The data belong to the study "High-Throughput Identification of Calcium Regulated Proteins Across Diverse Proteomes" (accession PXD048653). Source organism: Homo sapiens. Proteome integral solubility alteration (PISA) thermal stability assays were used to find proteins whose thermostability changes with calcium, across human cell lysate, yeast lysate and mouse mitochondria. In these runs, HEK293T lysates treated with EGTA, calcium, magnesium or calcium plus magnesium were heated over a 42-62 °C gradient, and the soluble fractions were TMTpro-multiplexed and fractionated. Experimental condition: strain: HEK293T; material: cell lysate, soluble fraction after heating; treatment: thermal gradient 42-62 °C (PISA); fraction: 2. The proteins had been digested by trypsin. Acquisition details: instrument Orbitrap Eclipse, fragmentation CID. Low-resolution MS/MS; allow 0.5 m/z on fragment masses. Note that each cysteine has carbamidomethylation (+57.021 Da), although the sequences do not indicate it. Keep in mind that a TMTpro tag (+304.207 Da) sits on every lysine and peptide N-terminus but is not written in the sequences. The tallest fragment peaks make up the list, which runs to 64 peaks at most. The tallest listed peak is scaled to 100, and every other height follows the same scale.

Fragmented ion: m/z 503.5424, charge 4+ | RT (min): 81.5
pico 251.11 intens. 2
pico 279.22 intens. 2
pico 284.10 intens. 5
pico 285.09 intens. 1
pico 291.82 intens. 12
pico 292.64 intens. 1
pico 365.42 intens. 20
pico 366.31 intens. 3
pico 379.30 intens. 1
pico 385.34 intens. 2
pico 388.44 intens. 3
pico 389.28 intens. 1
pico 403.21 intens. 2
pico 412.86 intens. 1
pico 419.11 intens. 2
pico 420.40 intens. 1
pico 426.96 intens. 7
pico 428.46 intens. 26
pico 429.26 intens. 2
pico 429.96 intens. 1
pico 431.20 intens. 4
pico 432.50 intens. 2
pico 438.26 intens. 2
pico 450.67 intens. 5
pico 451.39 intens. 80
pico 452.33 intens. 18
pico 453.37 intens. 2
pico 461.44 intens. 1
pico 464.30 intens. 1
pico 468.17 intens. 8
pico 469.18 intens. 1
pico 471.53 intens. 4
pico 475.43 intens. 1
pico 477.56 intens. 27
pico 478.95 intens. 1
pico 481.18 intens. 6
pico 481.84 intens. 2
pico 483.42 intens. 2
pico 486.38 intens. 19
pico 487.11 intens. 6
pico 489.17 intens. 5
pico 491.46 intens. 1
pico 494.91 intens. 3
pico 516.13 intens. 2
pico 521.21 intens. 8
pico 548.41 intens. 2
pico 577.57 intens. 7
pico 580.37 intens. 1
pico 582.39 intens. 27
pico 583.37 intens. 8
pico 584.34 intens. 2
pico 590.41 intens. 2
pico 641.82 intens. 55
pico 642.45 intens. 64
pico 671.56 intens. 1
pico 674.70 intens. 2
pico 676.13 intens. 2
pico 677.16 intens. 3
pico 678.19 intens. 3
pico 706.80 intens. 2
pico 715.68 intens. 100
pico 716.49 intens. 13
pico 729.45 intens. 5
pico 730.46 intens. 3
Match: DKFPGEFMK [high]
PTMs: only the fixed ones
Elemental formula: C75[13C]21H150N14[15N]6O23S
Mass error: -1.2 ppm
Bonds covered: 4 of 8
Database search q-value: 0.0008
Source protein: FACT complex subunit SPT16 (SUPT16H, Q9Y5B9)
Protein's organism: Homo sapiens
Measured neutral mass: 2010.140 Da
Peak assignments:
451.39	y1 +K
582.39	y2 +M
291.82	y2++
729.45	y3 +F
365.42	y3++
577.57	b5++
641.82	b6++ +E
715.68	b7++ +F
452.33	y1 13C
583.37	y2 13C